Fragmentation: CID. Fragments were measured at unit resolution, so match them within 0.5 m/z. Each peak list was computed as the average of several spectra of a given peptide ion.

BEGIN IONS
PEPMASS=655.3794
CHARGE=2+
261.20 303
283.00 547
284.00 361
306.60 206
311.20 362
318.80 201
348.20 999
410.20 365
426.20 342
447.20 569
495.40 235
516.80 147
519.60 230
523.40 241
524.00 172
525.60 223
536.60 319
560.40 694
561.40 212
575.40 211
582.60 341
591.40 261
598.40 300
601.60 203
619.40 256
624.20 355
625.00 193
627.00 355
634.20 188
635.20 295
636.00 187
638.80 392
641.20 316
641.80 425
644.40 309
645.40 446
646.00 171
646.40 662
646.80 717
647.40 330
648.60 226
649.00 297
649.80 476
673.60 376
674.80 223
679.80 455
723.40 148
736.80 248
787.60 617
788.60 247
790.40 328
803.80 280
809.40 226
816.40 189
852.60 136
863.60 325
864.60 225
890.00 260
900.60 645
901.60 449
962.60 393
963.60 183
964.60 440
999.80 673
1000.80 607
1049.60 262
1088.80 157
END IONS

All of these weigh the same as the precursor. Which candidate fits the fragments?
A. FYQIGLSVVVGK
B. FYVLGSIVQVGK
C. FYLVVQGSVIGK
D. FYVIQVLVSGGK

Answer: D
Matched b and y ions: 3 for A, 6 for B, 5 for C and 13 for D.

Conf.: confident, 99%
Interpreted peaks:
348.20 y4
646.80 precursor-H2O^2+
560.40 y6
999.80 y10
900.60 y9
787.60 y8
447.20 y5
901.60 y9 isotope
962.60 b8
410.20 b3
311.20 b2
863.60 b7
261.20 y3
1049.60 b9
788.60 y8 isotope
523.40 b4
495.40 a4
864.60 b7 isotope
561.40 y6 isotope
963.60 b8 isotope